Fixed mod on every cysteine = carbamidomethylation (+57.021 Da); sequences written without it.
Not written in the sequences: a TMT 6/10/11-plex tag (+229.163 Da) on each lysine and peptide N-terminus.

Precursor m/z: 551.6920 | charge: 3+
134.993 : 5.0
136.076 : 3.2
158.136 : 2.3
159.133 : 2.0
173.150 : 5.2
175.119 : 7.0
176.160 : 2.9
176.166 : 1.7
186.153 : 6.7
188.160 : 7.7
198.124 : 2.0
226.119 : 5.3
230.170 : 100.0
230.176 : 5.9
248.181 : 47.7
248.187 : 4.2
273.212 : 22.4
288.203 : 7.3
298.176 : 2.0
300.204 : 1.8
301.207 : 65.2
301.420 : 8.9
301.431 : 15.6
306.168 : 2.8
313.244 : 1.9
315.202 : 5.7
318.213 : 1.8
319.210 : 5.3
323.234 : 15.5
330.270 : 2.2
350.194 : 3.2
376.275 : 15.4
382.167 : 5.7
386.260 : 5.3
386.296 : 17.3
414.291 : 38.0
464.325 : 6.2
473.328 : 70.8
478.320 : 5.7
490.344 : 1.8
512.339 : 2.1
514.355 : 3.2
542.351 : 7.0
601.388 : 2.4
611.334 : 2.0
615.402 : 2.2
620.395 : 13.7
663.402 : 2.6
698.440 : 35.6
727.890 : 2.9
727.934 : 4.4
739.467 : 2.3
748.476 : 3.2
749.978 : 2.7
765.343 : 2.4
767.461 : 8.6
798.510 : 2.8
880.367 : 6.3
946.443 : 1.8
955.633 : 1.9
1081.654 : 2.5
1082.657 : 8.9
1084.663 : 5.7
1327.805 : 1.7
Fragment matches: 198.124 int. PQ-28, 226.119 int. PQ, 230.170 tag ion, 273.212 a1, 298.176 int. IPS, 301.207 b1, 376.275 y1, 386.296 a2, 414.291 b2, 473.328 y2, 478.320 b5(2+), 542.351 int. PSK, 601.388 y3, 620.395 y7(2+), 698.440 y4, 767.461 int. PSKPQ, 955.633 b5
Best hit: AIPSKPQPK, confident
Precursor mass error: -3.1 ppm
Intensity explained: 62%
Backbone bonds with an ion: 6 of 8
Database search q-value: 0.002
Protein: Msx2-interacting protein (Spen, Q62504)
Location: 1121-1129
Stretches of unproven order: P3-K5

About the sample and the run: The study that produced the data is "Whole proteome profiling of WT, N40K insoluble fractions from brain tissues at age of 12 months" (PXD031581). The sample originates from Mus musculus. The peptides result from digestion with trypsin. Fragmentation by HCD; spectra measured on Q Exactive HF.